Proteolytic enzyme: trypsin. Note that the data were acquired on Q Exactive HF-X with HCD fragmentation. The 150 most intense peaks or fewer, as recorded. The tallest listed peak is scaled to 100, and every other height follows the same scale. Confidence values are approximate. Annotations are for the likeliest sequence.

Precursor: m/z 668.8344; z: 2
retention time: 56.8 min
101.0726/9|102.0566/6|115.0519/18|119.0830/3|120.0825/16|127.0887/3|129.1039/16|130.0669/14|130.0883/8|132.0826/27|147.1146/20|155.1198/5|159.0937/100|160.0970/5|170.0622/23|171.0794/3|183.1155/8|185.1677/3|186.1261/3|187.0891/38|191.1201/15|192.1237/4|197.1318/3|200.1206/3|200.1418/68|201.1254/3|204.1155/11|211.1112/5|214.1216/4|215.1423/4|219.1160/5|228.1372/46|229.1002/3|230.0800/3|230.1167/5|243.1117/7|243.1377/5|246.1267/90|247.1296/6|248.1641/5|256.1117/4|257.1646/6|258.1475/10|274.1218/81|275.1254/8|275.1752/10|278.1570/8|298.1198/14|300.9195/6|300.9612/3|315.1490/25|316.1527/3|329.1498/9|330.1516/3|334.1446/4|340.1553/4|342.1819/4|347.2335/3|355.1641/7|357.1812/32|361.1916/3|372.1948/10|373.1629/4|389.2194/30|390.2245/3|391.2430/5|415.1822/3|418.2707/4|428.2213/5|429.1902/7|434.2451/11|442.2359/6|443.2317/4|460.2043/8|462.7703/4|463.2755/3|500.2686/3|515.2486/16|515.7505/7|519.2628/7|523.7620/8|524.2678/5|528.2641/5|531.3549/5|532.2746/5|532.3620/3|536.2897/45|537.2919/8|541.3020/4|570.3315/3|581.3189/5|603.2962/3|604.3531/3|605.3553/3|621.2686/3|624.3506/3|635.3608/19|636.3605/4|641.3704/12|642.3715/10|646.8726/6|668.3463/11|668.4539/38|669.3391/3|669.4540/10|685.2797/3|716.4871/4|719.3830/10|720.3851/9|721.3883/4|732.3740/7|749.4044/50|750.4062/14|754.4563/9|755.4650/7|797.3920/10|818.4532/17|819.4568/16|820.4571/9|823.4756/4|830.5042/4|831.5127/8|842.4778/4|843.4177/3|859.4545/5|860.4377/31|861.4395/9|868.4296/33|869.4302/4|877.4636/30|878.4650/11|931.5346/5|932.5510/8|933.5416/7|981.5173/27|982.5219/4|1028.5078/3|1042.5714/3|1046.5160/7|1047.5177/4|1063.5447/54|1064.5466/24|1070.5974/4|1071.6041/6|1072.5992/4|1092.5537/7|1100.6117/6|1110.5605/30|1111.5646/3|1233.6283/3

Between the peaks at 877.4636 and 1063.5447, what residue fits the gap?
A gap of 186.0811 fits tryptophan (W), residue mass 186.0793.

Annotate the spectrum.
147.1146	y_1 +K
275.1752	y_2 +Q
389.2194	y_3 +N
536.2897	y_4 +F
635.3608	y_5 +V
749.4044	y_6 +N
877.4636	y_7 +Q
1063.5447	y_8 +W
532.2746	y_8(2+)
274.1218	b_2 +SW
460.2043	b_3 +W
129.1039	y_1-H2O
130.0883	y_1-NH3
257.1646	y_2-H2O
258.1475	y_2-NH3
372.1948	y_3-NH3
519.2628	y_4-NH3
732.3740	y_6-NH3
860.4377	y_7-NH3
1046.5160	y_8-NH3
523.7620	y_8-NH3(2+)
256.1117	b_2-H2O
685.2797	b_5-NH3
246.1267	a_2
186.1261	internal-NV-CO
214.1216	internal-NV
243.1117	internal-QN
315.1490	internal-WQ
342.1819	internal-QNV
361.1916	internal-NVF
429.1902	internal-WQN
528.2641	internal-WQNV
101.0726	Imm-Q
120.0825	Imm-F
159.0937	Imm-W
160.0970	Imm-W isotope
247.1296	a_2 isotope
275.1254	b_2 isotope
316.1527	internal-WQ isotope
390.2245	y_3 isotope
524.2678	y_8-NH3(2+) isotope
537.2919	y_4 isotope
636.3605	y_5 isotope
750.4062	y_6 isotope
861.4395	y_7-NH3 isotope
878.4650	y_7 isotope
1047.5177	y_8-NH3 isotope
1064.5466	y_8 isotope

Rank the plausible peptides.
{"SWWQNVFNQK": "99%"}
Likely interfering peptide: KALEQALSTQIVDNVLMK, charge 3, m/z 667.71; its peaks: b_2 200.1418, y_2 278.1570, y_3 391.2430, b_5 570.3315, y_5 604.3531, b_6 641.3704, y_6 719.3830, b_7 754.4563, y_7 818.4532, y_8 931.5346, b_10 1070.5974